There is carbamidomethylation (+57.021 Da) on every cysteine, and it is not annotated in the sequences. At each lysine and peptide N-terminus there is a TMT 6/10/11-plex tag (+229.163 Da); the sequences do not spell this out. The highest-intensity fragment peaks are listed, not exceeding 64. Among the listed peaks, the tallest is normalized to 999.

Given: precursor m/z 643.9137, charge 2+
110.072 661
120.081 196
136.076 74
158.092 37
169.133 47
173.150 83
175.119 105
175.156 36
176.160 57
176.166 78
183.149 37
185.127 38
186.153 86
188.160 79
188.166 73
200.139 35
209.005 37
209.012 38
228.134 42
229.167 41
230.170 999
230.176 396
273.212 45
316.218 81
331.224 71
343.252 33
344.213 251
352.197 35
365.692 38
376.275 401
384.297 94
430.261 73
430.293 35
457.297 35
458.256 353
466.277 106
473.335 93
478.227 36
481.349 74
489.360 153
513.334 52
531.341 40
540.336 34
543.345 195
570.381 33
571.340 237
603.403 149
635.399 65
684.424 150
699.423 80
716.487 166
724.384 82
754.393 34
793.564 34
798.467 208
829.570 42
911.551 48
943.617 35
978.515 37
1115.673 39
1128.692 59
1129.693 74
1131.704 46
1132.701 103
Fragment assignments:
mz,ion
230.170,cleaved tag
316.218,a1
344.213,b1
376.275,y1
430.261,a2
458.256,b2
489.360,y2
543.345,a3
571.340,b3
603.403,y3
635.399,prec-NH3++
684.424,b4
716.487,y4
798.467,b5
829.570,y5
911.551,b6
943.617,y6
Interpretation: NNILNLK
Confidence: near certain
Other possibilities: none
Modified residues: only the fixed ones; Formula: C52[13C]8H105N13[15N]2O15; Theoretical neutral mass: 1285.8124 Da; Error: +0.4 ppm; Protein: eIF-2-alpha kinase GCN2 (EIF2AK4, Q9P2K8); Order taken from the database: none

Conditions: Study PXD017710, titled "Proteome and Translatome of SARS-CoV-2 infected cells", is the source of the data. The sample was obtained from Homo sapiens. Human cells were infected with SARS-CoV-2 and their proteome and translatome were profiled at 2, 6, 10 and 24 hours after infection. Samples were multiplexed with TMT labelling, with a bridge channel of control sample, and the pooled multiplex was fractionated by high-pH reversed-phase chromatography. Sample conditions: run type: fraction series; material: cells; fraction: 7. Digestion protease: trypsin. MS2 spectra: HCD, acquired on Q Exactive HF.